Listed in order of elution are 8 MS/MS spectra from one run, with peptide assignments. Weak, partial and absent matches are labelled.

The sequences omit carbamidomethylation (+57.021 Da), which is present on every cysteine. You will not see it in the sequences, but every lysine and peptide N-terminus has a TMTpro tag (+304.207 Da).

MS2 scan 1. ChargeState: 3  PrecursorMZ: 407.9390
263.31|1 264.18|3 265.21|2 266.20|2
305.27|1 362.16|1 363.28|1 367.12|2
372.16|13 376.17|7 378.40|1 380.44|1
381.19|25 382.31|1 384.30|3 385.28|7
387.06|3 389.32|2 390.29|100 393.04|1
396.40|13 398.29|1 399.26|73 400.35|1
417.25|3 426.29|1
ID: unknown

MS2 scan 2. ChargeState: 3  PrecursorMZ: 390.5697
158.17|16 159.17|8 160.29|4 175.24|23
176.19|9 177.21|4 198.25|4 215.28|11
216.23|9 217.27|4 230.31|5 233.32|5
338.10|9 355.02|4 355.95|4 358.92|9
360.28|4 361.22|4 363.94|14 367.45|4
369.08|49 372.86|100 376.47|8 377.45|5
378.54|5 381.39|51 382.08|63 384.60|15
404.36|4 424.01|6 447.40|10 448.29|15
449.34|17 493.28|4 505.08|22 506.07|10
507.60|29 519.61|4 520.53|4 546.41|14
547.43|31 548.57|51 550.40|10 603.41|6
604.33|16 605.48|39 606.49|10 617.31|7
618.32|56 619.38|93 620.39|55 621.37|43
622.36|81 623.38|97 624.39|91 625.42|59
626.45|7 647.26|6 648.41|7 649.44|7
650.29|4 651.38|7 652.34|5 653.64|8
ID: no confident match

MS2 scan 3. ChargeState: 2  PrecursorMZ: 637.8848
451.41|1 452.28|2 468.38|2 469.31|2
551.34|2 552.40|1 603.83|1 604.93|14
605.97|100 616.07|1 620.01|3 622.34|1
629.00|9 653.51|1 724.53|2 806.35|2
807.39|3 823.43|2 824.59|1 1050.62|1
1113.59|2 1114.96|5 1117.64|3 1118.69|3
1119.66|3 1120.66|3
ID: unassigned

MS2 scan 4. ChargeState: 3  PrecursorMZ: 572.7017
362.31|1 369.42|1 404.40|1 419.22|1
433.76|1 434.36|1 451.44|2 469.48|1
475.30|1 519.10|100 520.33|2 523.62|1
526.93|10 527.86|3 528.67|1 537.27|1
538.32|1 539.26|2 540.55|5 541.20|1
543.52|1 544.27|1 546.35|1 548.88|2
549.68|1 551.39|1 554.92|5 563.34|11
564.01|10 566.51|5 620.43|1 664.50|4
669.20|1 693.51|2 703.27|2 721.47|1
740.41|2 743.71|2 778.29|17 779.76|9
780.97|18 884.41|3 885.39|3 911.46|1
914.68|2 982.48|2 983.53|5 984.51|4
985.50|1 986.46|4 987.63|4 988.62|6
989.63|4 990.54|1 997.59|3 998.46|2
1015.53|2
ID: unidentified

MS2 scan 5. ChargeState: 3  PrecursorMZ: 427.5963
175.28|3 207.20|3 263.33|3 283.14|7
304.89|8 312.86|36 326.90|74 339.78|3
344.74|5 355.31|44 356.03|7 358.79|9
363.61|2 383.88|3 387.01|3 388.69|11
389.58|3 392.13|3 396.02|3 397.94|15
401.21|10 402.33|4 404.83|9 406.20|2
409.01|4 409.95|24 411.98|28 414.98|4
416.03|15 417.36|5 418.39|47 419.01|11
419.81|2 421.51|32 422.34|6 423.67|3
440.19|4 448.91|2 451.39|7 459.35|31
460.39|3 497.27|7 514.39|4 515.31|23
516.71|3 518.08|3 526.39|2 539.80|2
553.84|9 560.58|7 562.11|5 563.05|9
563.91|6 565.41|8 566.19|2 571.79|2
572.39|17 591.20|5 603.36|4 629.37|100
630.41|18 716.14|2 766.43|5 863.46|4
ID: LPHGLGNLR
Match probability: 0.95
Alternatives: n/a
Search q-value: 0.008
Fragment annotation:
175.28 y1
326.90 b3++
355.31 b4++
383.88 y7++
411.98 b5++
418.39 b1
421.51 p-H2O+++
459.35 y4
460.39 y4 iso1
515.31 b2
553.84 b8++
572.39 y5
629.37 y6
630.41 y6 iso1
766.43 y7
863.46 y8

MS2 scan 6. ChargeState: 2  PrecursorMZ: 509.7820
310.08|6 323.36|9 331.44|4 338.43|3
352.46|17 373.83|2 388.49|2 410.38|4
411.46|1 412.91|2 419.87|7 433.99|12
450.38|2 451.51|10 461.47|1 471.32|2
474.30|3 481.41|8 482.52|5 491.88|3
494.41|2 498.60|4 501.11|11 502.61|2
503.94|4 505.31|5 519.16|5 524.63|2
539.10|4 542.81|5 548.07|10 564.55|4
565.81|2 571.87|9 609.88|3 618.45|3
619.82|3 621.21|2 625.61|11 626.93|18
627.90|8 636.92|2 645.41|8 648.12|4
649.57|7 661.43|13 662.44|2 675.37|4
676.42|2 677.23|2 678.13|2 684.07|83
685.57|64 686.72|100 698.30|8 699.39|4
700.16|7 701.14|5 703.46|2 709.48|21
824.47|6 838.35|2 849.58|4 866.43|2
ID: unidentified

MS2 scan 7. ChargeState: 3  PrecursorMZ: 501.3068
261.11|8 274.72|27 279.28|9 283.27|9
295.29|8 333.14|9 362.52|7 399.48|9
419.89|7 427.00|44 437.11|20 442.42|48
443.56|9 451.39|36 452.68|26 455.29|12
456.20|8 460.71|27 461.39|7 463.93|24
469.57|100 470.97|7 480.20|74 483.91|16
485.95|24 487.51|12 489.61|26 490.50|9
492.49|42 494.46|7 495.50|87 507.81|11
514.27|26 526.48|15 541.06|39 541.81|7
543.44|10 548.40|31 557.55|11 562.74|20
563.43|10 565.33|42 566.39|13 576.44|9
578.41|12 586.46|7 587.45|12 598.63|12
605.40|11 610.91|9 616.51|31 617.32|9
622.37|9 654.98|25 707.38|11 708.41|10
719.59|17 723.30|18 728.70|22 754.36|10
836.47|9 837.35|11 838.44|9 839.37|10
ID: FIVCLNK
Match probability: 0.45
Alternatives: none of these, probability 0.55
Fragment annotation:
419.89 y4++
451.39 y1
469.57 y5++ or b5++
495.50 p-H2O+++
565.33 y2 or b2

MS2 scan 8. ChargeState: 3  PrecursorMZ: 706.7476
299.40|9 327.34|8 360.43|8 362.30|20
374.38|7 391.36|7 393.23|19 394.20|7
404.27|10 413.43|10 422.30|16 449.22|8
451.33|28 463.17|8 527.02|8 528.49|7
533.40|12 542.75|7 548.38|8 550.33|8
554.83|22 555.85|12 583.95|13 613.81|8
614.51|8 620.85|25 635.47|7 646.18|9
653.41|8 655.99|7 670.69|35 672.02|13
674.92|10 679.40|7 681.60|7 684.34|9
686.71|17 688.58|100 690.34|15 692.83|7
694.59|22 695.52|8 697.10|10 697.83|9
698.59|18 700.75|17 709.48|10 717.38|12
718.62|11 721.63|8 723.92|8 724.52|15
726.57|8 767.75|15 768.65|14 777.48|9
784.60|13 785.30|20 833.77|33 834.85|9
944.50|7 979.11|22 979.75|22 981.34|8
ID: none found

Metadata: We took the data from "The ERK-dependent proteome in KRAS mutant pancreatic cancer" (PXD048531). Source species: Homo sapiens. Urea lysis, reduction/alkylation, LysC/trypsin digestion, TMTpro 16-plex labelling, high-pH RP fractionation (24 proteome fractions; Fe-NTA then TiO2 phosphoenrichment), nanoLC C18 120 min on Orbitrap Fusion Lumos, SPS-MS3 for proteome, HCD MS2 for phosphoproteome. The digest was prepared with trypsin. Data were collected with CID fragmentation on Orbitrap Fusion Lumos. Fragment m/z values are accurate only to about 0.5.